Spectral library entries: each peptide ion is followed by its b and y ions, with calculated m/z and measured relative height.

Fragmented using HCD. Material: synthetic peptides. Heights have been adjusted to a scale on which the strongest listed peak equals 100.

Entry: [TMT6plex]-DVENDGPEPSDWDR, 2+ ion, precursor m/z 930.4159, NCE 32
175.119 39 y1
290.146 3 y2
345.197 31 b1
444.266 14 b2
476.225 58 y3
573.308 21 b3
591.252 3 y4
678.284 1 y5
687.351 11 b4
758.321 7 y13++
775.337 41 y6
802.378 100 b5
859.399 15 b6
904.380 2 y7
956.452 2 b7
1001.432 8 y8
1058.454 96 y9
1085.495 30 b8
1173.481 4 y10
1269.580 2 b10
1287.524 9 y11
1384.607 18 b11
1416.566 7 y12
1515.635 9 y13
1685.713 8 b13

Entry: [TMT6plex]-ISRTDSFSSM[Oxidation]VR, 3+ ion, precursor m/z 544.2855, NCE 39
175.119 56 y1
274.187 12 y2
293.697 16 b3++
343.254 9 b1
401.735 100 b5++
430.286 9 b2
445.251 12 b6++
518.785 6 b7++
562.301 12 b8++
595.287 9 y5
605.817 22 b9++
829.387 6 y7

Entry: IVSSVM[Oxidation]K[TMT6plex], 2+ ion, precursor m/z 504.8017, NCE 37
213.160 58 b2
300.192 10 b3
355.209 13 y4++
376.276 69 y1
387.224 3 b4
398.725 6 y5++
523.311 100 y2
622.380 21 y3
709.412 18 y4
796.444 52 y5
895.512 3 y6

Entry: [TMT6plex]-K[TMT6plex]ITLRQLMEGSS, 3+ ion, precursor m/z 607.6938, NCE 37
106.050 100 y1
193.082 94 y2
250.103 6 y3
294.218 100 b1++
350.760 40 b2++
379.146 9 y4
401.284 49 b3++
457.826 40 b4++
535.876 77 b5++
599.905 37 b6++
656.447 91 b7++
721.968 57 b8++
786.489 86 b9++
815.000 89 b10++
858.516 14 b11++
907.430 6 y8
1020.514 11 y9
1121.562 20 y10
1234.646 23 y11

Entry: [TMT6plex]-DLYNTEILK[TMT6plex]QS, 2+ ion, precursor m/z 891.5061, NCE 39
345.197 100 b1
458.281 39 b2
591.366 21 y3
621.345 20 b3
704.450 15 y4
735.387 18 b4
774.956 8 b9++
817.534 7 y5
836.435 11 b5
838.985 3 b10++
946.577 4 y6
965.478 30 b6
1047.625 4 y7
1078.562 14 b7
1161.668 4 y8
1191.646 7 b8
1324.731 2 y9
1437.815 2 y10